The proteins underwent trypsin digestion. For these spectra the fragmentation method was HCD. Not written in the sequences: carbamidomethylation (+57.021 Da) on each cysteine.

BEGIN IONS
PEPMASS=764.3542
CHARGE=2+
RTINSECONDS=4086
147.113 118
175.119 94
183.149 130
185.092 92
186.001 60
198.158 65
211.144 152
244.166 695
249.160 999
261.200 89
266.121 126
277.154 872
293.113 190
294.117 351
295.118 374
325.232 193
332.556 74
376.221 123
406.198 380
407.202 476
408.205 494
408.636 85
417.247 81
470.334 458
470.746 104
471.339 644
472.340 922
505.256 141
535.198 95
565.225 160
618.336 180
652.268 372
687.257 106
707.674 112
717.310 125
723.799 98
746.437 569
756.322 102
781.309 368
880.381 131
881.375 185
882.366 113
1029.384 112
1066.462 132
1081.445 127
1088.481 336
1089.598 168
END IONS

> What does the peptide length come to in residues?
It has 14 residues.

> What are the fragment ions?
y1 147.11
a2 249.16
b2 277.15
b3 376.22
y6 652.27
y7 781.31
y8 880.38
y10 1081.45
y11-CH4SO 1088.48

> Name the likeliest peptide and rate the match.
1. YLVANSVEGM(+15.99)DADK, 99%